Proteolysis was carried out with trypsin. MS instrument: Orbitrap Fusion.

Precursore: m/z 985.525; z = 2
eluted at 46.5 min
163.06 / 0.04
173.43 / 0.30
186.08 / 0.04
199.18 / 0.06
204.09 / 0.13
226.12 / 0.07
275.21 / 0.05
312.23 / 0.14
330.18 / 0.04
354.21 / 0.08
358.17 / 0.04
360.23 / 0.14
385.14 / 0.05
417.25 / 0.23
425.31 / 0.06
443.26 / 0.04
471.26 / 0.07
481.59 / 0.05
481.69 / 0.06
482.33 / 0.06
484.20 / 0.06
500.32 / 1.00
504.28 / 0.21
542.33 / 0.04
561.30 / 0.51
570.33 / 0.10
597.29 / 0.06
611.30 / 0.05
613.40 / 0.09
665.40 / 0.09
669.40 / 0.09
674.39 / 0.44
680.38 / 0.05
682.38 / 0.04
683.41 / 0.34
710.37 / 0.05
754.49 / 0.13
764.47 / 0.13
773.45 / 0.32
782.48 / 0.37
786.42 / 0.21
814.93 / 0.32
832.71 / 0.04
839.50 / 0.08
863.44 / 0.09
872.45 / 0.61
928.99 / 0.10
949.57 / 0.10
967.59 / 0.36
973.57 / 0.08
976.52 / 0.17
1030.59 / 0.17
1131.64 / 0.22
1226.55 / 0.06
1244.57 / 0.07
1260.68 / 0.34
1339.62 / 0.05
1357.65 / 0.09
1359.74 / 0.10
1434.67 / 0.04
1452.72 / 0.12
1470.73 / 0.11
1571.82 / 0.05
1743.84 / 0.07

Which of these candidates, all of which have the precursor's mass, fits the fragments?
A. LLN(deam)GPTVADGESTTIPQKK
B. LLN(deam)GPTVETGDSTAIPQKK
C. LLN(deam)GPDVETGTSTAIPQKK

C = LLN(deam)GPDVETGTSTAIPQKK.

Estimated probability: 0.99
Fragment assignments:
- 199.18: a2
- 226.12: int. PQ
- 275.21: y2
- 354.21: int. PQK
- 385.14: int. N(deam)GPD
- 500.32: y4
- 611.30: b6
- 613.40: y5
- 680.38: y13 2+
- 682.38: a7
- 710.37: b7
- 786.42: y15 2+
- 814.93: y16 2+
- 863.44: y17-H2O 2+
- 872.45: y17 2+
- 928.99: y18 2+
- 973.57: y9
- 976.52: prec-H2O 2+
- 1030.59: y10
- 1131.64: y11
- 1260.68: y12
- 1339.62: b14-H2O
- 1357.65: b14
- 1359.74: y13
- 1452.72: b15-H2O
- 1470.73: b15
- 1571.82: y15